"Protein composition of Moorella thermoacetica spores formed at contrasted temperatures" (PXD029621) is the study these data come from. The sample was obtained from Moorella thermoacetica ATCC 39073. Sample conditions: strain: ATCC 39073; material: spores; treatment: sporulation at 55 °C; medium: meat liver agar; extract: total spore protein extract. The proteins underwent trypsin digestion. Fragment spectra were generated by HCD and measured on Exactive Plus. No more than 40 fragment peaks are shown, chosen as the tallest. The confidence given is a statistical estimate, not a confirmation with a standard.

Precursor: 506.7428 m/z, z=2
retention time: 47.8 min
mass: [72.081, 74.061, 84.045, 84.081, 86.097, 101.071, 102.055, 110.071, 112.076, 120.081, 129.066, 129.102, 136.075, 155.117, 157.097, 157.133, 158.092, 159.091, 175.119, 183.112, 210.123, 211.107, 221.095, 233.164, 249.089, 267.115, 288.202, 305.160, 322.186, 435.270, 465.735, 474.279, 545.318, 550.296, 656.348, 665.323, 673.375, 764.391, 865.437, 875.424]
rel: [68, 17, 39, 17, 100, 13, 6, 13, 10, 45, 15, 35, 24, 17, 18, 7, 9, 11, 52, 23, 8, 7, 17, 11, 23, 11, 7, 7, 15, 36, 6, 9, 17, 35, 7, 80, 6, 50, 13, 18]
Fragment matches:
86.097  L/I immonium
665.323  y5
72.081  V immonium
175.119  y1
764.391  y6
120.081  F immonium
435.270  y3
550.296  y4
249.089  b2
221.095  a2
74.061  T immonium
322.186  y2
865.437  y7
158.092  y1-NH3
305.160  y2-NH3
Sequence: M[Oxidation]TVDDLFR [0.99]
PTMs: oxidation on M1 | Elemental formula: C43H69N11O15S | Monoisotopic mass: 1011.4695 Da | Mass error: +1.5 ppm | Bond coverage: 7 of 7 | Order not shown by the fragments: none